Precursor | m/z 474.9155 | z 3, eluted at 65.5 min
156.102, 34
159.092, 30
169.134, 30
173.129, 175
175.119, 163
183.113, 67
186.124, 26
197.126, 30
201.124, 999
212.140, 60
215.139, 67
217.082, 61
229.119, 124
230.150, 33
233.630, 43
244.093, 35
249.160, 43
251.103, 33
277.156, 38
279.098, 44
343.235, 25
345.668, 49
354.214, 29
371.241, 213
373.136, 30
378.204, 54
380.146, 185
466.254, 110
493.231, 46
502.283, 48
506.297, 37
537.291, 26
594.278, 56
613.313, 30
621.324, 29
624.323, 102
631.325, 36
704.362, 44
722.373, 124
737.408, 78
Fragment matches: 175.119: y1, 466.254: y4, 233.630: y4 2+, 537.291: y5, 624.323: y6, 737.408: y7, 201.124: b2, 183.113: b2-H2O, 173.129: a2, 244.093: internal EN, 373.136: internal ENE
First choice: SLENEILSAPGHR
Estimated confidence: 99%
Lower-ranked matches: none in contention
Observed mass: 1421.725 Da | Stretches of unproven order: S1-L2, E3-I6, P10-H12

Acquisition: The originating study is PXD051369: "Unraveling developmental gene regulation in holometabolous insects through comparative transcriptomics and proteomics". The sample was taken from Bombyx mori. Conditions of this sample: material: whole animal; time: pupa, day 3 post-pupation; stage: pupa. The protease here was trypsin. Mass spectrometer: Orbitrap Exploris 480. Fragmentation method: HCD.